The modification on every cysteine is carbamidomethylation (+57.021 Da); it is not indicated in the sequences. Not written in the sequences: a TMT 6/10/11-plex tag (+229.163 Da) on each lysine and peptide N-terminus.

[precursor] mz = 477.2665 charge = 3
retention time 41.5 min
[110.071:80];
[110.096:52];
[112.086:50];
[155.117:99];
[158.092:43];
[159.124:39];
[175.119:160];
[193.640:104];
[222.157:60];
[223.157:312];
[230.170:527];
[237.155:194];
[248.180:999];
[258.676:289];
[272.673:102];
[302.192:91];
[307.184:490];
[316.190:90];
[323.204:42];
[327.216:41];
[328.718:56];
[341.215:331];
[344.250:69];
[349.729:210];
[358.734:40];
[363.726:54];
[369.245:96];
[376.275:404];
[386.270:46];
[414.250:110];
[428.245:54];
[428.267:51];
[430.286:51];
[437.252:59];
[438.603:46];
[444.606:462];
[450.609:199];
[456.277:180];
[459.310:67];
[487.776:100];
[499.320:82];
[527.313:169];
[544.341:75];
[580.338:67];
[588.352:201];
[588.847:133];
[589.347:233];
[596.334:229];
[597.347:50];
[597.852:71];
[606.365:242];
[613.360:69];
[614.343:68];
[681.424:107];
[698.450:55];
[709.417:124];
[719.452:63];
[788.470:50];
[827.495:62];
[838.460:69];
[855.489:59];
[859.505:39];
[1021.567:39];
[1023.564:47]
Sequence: RSAS[Phospho]LETK
Match confidence: firm
Mods: phosphorylation on S4 | Molecular formula: C52[13C]8H107N14[15N]2O21P | Theoretical neutral mass: 1428.7743 Da | Mass error: +2.3 ppm | Cleavages seen: 6 of 7 | Protein match: Tight junction protein 1 (TJP1, Q07157) | Protein positions: 1275-1282 | Protein's organism: Homo sapiens | Order not shown by the fragments: E6-T7
Ions assigned:
  112.09 Imm-R-NH3
  193.64 b1²⁺
  230.17 intact tag
  237.16 b2²⁺
  272.67 b3²⁺
  307.18 b4-H3PO4²⁺
  363.73 b5-H3PO4²⁺
  376.28 y1
  386.27 b1
  428.25 b6-H3PO4²⁺
  444.61 parent-H3PO4³⁺
  456.28 b2-NH3
  459.31 y2-H2O
  527.31 b3-NH3
  544.34 b3
  588.35 y3-H2O
  606.37 y3
  613.36 b4-H3PO4
  719.45 y4
  788.47 y5-H3PO4
  855.49 b6-H3PO4
  859.51 y6-H3PO4

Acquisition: Source organism: Homo sapiens. Sample details: strain: HuCCT1; material: biliary tract cancer cells; extract: IMAC phosphopeptide enrichment. Digestion was done with trypsin. Instrument used: Q Exactive.